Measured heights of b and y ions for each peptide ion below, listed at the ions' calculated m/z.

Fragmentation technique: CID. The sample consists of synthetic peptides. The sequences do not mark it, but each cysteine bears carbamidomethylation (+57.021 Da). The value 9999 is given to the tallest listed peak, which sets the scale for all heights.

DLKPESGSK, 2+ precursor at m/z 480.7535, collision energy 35
147.113 / 55 [y1+]
229.118 / 239 [b2+]
234.145 / 168 [y2+]
254.124 / 4 [y5++]
291.166 / 4 [y3+]
292.158 / 6 [b5++]
335.674 / 6 [b6++]
357.213 / 96 [b3+]
364.185 / 12 [b7++]
366.698 / 144 [y7++]
378.198 / 15 [y4+]
407.701 / 29 [b8++]
423.240 / 9999 [y8++]
454.266 / 126 [b4+]
583.309 / 36 [b5+]
604.294 / 133 [y6+]
727.362 / 97 [b7+]
732.389 / 603 [y7+]
814.394 / 121 [b8+]
845.473 / 5 [y8+]

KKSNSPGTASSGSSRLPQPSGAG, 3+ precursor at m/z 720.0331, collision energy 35
204.098 / 6 [y3+]
257.197 / 21 [b2+]
273.156 / 25 [b5++]
291.130 / 45 [y4+]
344.229 / 15 [b3+]
350.193 / 22 [b7++]
388.183 / 1977 [y5+]
400.717 / 27 [b8++]
436.235 / 88 [b9++]
458.272 / 45 [b4+]
485.259 / 47 [y10++]
516.241 / 153 [y6+]
523.267 / 227 [b11++]
545.304 / 147 [b5+]
551.778 / 162 [b12++]
557.286 / 134 [y12++]
595.294 / 314 [b13++]
613.294 / 977 [y7+]
638.810 / 222 [b14++]
642.357 / 143 [b6+]
644.318 / 128 [y14++]
679.837 / 333 [y15++]
726.378 / 97 [y8+]
730.360 / 36 [y16++]
773.403 / 3008 [b16++]
800.426 / 92 [b8+]
807.398 / 102 [y18++]
821.929 / 561 [b17++]
850.914 / 104 [y19++]
871.463 / 146 [b9+]
882.479 / 176 [y9+]
885.958 / 9999 [b18++]
934.485 / 58 [b19++]
951.451 / 89 [y21++]
958.495 / 116 [b10+]
969.511 / 447 [y10+]
1006.511 / 391 [b21++]
1015.499 / 113 [y22++]
1045.527 / 59 [b11+]
1056.543 / 86 [y11+]
1102.549 / 38 [b12+]
1113.565 / 170 [y12+]
1189.581 / 31 [b13+]
1200.597 / 68 [y13+]
1276.613 / 11 [b14+]
1287.629 / 51 [y14+]
1358.666 / 1 [y15+]
1432.714 / 5 [b15+]
1459.714 / 2 [y16+]
1516.735 / 1 [y17+]
1545.798 / 3 [b16+]

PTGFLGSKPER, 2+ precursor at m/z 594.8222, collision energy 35
175.119 / 671 [y1+]
199.108 / 457 [b2+]
256.129 / 725 [b3+]
304.162 / 124 [y2+]
337.185 / 158 [y6++]
393.727 / 864 [y7++]
401.214 / 3759 [y3+]
403.198 / 2309 [b4+]
443.245 / 127 [b9++]
467.261 / 503 [y8++]
495.772 / 5839 [y9++]
516.282 / 1930 [b5+]
529.309 / 3286 [y4+]
546.296 / 3471 [y10++]
573.303 / 1144 [b6+]
616.341 / 1770 [y5+]
660.335 / 392 [b7+]
673.363 / 9999 [y6+]
786.447 / 5019 [y7+]
788.430 / 1604 [b8+]
885.483 / 54 [b9+]
933.515 / 693 [y8+]
990.537 / 2345 [y9+]
1014.525 / 931 [b10+]
1091.584 / 618 [y10+]

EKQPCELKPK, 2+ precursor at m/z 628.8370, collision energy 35
244.166 / 3776 [y2+]
258.145 / 1152 [b2+]
307.697 / 261 [y5++]
322.147 / 171 [b5++]
372.261 / 305 [y3+]
386.203 / 2998 [b3+]
386.668 / 2998 [b6++]
387.713 / 1163 [y6++]
443.210 / 421 [b7++]
483.256 / 885 [b4+]
485.345 / 1356 [y4+]
500.268 / 3305 [y8++]
507.258 / 1361 [b8++]
555.784 / 3342 [b9++]
564.316 / 9999 [y9++]
614.387 / 3132 [y5+]
643.287 / 180 [b5+]
772.329 / 1181 [b6+]
774.418 / 1439 [y6+]
871.471 / 7548 [y7+]
885.413 / 587 [b7+]
999.529 / 2018 [y8+]
1013.508 / 4126 [b8+]
1110.561 / 1067 [b9+]
1127.624 / 150 [y9+]

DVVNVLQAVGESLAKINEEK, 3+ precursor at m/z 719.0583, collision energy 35
215.103 / 773 [b2+]
260.124 / 58 [y4++]
314.171 / 699 [b3+]
405.198 / 110 [y3+]
428.214 / 697 [b4+]
472.774 / 435 [y8++]
516.290 / 80 [y9++]
519.241 / 147 [y4+]
527.282 / 2575 [b5+]
580.812 / 2073 [y10++]
609.322 / 1435 [y11++]
632.325 / 353 [y5+]
640.366 / 1836 [b6+]
658.856 / 1241 [y12++]
694.375 / 2561 [y13++]
758.404 / 2795 [y14++]
768.425 / 134 [b7+]
814.946 / 9120 [y15++]
831.457 / 80 [y7+]
839.462 / 267 [b8+]
864.481 / 2773 [y16++]
875.989 / 43 [b17++]
921.502 / 9999 [y17++]
940.510 / 559 [b18++]
1020.570 / 94 [y19++]
1124.595 / 219 [b11+]
1160.616 / 2785 [y10+]
1211.627 / 246 [b12+]

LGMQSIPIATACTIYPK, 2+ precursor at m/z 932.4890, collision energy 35
302.153 / 8 [b3+]
407.229 / 435 [y3+]
430.212 / 303 [b4+]
477.242 / 80 [y8++]
517.244 / 195 [b5+]
520.313 / 87 [y4+]
569.302 / 41 [y10++]
621.361 / 107 [y5+]
630.328 / 1351 [b6+]
674.371 / 270 [y12++]
727.381 / 296 [b7+]
781.391 / 310 [y6+]
840.465 / 101 [b8+]
847.436 / 608 [y15++]
852.428 / 1039 [y7+]
911.502 / 316 [b9+]
953.476 / 292 [y8+]
1012.550 / 38 [b10+]
1024.513 / 648 [y9+]
1083.587 / 117 [b11+]
1137.597 / 149 [y10+]
1234.650 / 9999 [y11+]
1243.617 / 112 [b12+]
1344.665 / 99 [b13+]
1347.734 / 314 [y12+]
1434.766 / 308 [y13+]
1457.749 / 174 [b14+]
1562.825 / 33 [y14+]
1620.812 / 312 [b15+]
1717.865 / 118 [b16+]

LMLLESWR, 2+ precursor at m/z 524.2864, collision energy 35
175.119 / 155 [y1+]
245.132 / 4226 [b2+]
289.140 / 8 [y4++]
345.682 / 16 [y5++]
358.216 / 2839 [b3+]
361.198 / 634 [y2+]
402.224 / 1243 [y6++]
448.230 / 2290 [y3+]
467.744 / 309 [y7++]
471.300 / 1556 [b4+]
577.273 / 5444 [y4+]
600.343 / 1023 [b5+]
687.375 / 319 [b6+]
690.357 / 5297 [y5+]
803.441 / 9999 [y6+]
873.454 / 177 [b7+]
934.482 / 463 [y7+]

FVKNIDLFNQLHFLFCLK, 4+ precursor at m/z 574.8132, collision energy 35
188.123 / 6 [b3++]
245.145 / 50 [b4++]
247.144 / 837 [b2+]
260.197 / 38 [y2+]
284.152 / 23 [y4++]
301.687 / 46 [b5++]
322.174 / 76 [y7+++]
359.200 / 2707 [b6++]
375.239 / 126 [b3+]
414.228 / 61 [y6++]
415.742 / 1290 [b7++]
420.228 / 104 [y3+]
440.569 / 567 [y10+++]
482.757 / 438 [y7++]
489.592 / 4035 [y11+++]
539.299 / 1673 [y8++]
539.624 / 1673 [b13+++]
546.298 / 307 [b9++]
565.629 / 164 [y13+++]
602.366 / 482 [b5+]
603.324 / 973 [y14+++]
603.329 / 973 [y9++]
610.327 / 300 [b10++]
626.342 / 37 [b15+++]
641.338 / 25 [y15+++]
660.350 / 9809 [y10++]
666.869 / 160 [b11++]
679.685 / 179 [b16+++]
680.380 / 202 [y5+]
717.059 / 3693 [y17+++]
717.380 / 3693 [b17+++]
717.393 / 3693 [b6+]
733.884 / 9999 [y11++]
790.426 / 5698 [y12++]
808.933 / 128 [b13++]
827.448 / 215 [y6+]
830.477 / 1327 [b7+]
847.940 / 1127 [y13++]
865.475 / 143 [b14++]
904.482 / 28 [y14++]
939.009 / 37 [b15++]
961.503 / 242 [y15++]
964.507 / 241 [y7+]
977.545 / 95 [b8+]
1025.551 / 6 [y16++]
1075.085 / 2 [y17++]
1075.566 / 2 [b17++]
1077.591 / 36 [y8+]
1091.588 / 22 [b9+]
1205.650 / 5 [y9+]

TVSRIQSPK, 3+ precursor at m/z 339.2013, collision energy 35
147.113 / 117 [y1+]
166.102 / 1 [y3++]
201.123 / 1332 [b2+]
222.632 / 32 [b4++]
230.132 / 13 [y4++]
244.166 / 54 [y2+]
279.174 / 39 [b5++]
286.674 / 33 [y5++]
288.155 / 385 [b3+]
343.203 / 6 [b6++]
364.724 / 109 [y6++]
386.719 / 109 [b7++]
408.240 / 9999 [y7++]
435.246 / 130 [b8++]
444.257 / 300 [b4+]
457.775 / 928 [y8++]
459.256 / 193 [y4+]
557.341 / 14 [b5+]
572.340 / 57 [y5+]
685.399 / 1 [b6+]

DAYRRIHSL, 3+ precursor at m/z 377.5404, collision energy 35
110.071 / 33 [imm(H)]
132.102 / 792 [y1+]
187.071 / 157 [b2+]
219.134 / 1990 [y2+]
235.142 / 25 [y4++]
313.193 / 160 [y5++]
331.672 / 523 [b5++]
350.135 / 138 [b3+]
356.193 / 2810 [y3+]
388.214 / 205 [b6++]
391.243 / 111 [y6++]
456.744 / 9999 [b7++]
469.277 / 182 [y4+]
472.775 / 1304 [y7++]
500.260 / 8012 [b8++]
506.236 / 63 [b4+]
508.293 / 1214 [y8++]
625.378 / 7 [y5+]
662.337 / 13 [b5+]
775.421 / 40 [b6+]

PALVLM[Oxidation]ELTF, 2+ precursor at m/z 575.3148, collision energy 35
166.086 / 1701 [y1+]
169.097 / 116 [b2+]
267.134 / 2717 [y2+]
282.181 / 971 [b3+]
380.218 / 844 [y3+]
381.250 / 3076 [b4+]
509.261 / 6425 [y4+]
641.369 / 3786 [b6+]
656.296 / 1944 [y5+]
769.380 / 1765 [y6+]
770.412 / 1230 [b7+]
883.496 / 4177 [b8+]
981.533 / 243 [y8+]
984.543 / 9999 [b9+]
1052.570 / 326 [y9+]

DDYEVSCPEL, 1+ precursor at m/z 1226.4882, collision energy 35
358.197 / 709 [y3+]
394.124 / 116 [b3+]
518.228 / 1673 [y4+]
523.167 / 651 [b4+]
605.260 / 1857 [y5+]
622.235 / 1914 [b5+]
704.328 / 786 [y6+]
709.268 / 707 [b6+]
833.371 / 1351 [y7+]
869.298 / 9999 [b7+]
966.351 / 286 [b8+]
996.434 / 384 [y8+]
1095.394 / 2385 [b9+]
1111.461 / 114 [y9+]